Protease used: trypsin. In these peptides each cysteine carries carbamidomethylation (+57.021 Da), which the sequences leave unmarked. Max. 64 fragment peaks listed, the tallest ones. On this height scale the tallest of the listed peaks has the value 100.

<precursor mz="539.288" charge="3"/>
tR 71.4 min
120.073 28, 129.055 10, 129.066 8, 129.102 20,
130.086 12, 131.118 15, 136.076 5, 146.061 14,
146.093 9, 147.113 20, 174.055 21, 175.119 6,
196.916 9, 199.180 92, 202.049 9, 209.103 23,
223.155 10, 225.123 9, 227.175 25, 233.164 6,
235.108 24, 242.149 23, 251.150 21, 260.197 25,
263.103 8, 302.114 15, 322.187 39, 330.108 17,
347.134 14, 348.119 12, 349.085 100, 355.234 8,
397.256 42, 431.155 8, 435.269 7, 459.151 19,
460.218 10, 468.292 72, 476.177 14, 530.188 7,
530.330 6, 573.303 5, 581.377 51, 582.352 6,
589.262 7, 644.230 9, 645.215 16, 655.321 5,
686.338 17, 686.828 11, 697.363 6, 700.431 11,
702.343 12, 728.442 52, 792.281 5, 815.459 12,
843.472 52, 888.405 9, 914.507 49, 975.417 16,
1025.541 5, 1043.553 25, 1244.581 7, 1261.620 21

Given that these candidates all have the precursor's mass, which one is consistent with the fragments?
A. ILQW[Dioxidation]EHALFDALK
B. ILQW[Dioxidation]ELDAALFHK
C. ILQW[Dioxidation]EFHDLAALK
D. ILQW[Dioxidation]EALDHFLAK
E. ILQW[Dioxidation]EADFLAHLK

ILQW[Dioxidation]EADFLAHLK, candidate E.

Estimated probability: 0.90
Fragment ions: [(147.113, "y1"), (260.197, "y2"), (397.256, "y3"), (468.292, "y4"), (581.377, "y5"), (728.442, "y6"), (843.472, "y7"), (914.507, "y8"), (1043.553, "y9"), (1261.620, "y10"), (227.175, "b2"), (355.234, "b3"), (573.303, "b4"), (702.343, "b5"), (888.405, "b7"), (129.102, "y1-H2O"), (130.086, "y1-NH3"), (1025.541, "y9-H2O"), (686.338, "y11-H2O++"), (686.828, "y11-NH3++"), (199.180, "a2"), (209.103, "int AH"), (223.155, "int HL-CO"), (235.108, "int DF-CO"), (242.149, "int LQ"), (251.150, "int HL"), (263.103, "int DF"), (322.187, "int LAH"), (330.108, "int W[Dioxidation]E-H2O"), (347.134, "int QW[Dioxidation]"), (348.119, "int W[Dioxidation]E"), (435.269, "int LAHL"), (460.218, "int LQW[Dioxidation]"), (476.177, "int QW[Dioxidation]E"), (589.262, "int LQW[Dioxidation]E")]